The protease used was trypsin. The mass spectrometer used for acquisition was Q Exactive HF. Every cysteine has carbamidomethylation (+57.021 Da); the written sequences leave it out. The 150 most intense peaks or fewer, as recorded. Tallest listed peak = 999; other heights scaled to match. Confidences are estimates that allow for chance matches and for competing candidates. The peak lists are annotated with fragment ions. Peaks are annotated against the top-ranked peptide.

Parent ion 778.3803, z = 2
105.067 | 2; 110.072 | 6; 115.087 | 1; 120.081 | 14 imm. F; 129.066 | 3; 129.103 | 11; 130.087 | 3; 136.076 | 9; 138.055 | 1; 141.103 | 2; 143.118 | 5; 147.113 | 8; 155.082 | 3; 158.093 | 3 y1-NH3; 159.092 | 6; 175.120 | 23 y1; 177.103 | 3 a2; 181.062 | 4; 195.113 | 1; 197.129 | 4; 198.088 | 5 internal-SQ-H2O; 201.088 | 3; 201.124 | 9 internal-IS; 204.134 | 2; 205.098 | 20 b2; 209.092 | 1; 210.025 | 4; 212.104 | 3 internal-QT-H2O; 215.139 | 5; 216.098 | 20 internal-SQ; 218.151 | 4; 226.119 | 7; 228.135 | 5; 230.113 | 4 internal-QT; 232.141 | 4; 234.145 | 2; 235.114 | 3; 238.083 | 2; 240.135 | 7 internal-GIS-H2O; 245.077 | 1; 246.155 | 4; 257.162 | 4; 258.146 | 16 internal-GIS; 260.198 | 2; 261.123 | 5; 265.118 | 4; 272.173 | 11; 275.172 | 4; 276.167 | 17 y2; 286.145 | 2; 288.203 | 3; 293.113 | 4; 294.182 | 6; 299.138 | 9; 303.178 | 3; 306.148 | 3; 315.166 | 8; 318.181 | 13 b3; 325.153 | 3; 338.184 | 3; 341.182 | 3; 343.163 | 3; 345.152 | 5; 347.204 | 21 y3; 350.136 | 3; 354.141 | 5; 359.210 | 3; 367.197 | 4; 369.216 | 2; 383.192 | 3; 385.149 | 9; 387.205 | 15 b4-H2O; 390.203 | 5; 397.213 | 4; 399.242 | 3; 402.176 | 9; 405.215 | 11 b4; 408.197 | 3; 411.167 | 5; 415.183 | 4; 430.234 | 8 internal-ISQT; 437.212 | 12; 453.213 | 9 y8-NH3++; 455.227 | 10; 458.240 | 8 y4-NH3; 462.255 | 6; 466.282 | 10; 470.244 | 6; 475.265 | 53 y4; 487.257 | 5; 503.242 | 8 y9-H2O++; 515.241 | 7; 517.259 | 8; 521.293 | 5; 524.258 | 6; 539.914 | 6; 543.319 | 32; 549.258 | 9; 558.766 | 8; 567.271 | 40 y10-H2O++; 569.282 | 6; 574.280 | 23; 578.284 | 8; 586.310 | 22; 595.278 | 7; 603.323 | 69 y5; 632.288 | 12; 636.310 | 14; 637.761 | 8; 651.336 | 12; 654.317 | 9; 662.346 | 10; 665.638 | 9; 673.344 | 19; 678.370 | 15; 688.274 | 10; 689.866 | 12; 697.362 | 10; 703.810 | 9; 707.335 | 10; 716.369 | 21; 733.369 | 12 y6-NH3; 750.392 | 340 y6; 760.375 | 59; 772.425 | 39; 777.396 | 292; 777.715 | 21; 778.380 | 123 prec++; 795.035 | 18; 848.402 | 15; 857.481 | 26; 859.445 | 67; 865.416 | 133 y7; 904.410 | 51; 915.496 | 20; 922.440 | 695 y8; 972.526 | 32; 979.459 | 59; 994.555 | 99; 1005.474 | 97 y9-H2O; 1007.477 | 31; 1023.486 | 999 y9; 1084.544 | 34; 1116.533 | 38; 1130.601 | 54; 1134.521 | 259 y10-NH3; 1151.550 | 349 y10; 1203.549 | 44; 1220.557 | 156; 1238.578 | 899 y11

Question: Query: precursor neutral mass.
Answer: The expression (m/z − 1.00728) × 2 evaluates to 1554.746 Da.

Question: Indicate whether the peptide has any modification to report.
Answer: Modifications to report: none.

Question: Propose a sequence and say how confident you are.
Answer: FGISQTGDFQQATR
ID confidence: 0.99

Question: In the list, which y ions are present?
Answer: y1, y2, y3, y4, y5, y6, y7, y8, y9, y10 and y11.